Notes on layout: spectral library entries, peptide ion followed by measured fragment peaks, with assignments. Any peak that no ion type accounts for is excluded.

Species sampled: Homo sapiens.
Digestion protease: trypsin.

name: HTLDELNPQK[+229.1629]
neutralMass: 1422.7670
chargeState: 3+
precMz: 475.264
MZ: [102.055,110.072,187.145,215.140,221.103,226.119,230.170,239.114,244.158,245.077,292.684,301.198,330.164,376.276,449.215,467.225,486.323,487.308,504.334,568.274,578.258,596.267,601.387,681.357,691.346,709.353]
int: [6,77,5,5,7,12,45,48,5,5,10,20,5,100,16,29,6,37,62,8,16,32,53,6,7,8]
label: ["imm E","imm H","int TL-CO","int TL","b2-H2O","int PQ","intact tag","b2","y2-NH3^2","int DE","y3-NH3^2","y3^2","int TLD","y1","b4-H2O","b4","y2-H2O","y2-NH3","y2","a5","b5-H2O","b5","y3","a6","b6-H2O","b6"]
Confidence: confident, 99%

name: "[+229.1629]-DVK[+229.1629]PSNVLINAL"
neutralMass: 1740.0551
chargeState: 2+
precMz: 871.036
MZ: [158.093,186.088,228.134,230.170,317.180,341.217,345.199,416.268,444.264,550.326,599.865,656.404,712.947,769.969,773.529,801.526,1099.657,1170.729,1198.718,1311.803]
int: [22,34,21,46,7,8,14,9,8,84,99,100,9,29,9,37,34,10,13,14]
label: ["int NA-CO","int NA","int IN","intact tag","y3","int LIN","b1","a2","b2","b6^2","b7^2","b8^2","b9^2","b10^2","a3","b3","b6","a7","b7","b8"]
Confidence: confident, 99%

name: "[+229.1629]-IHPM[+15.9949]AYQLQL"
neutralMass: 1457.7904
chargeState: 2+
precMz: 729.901
MZ: [101.071,110.071,136.076,230.170,242.150,245.095,292.130,315.260,316.133,343.255,398.226,452.320,480.313,724.405,958.499,1086.558]
int: [10,8,7,8,28,8,6,16,10,28,7,16,100,5,5,9]
label: ["imm Q","imm H","imm Y","intact tag","y2-H2O","int PM[+15.9949]","int YQ","a1","int PM[+15.9949]A","b1","b5^2","a2","b2","b4","b6","b7"]
Confidence: probable, 95%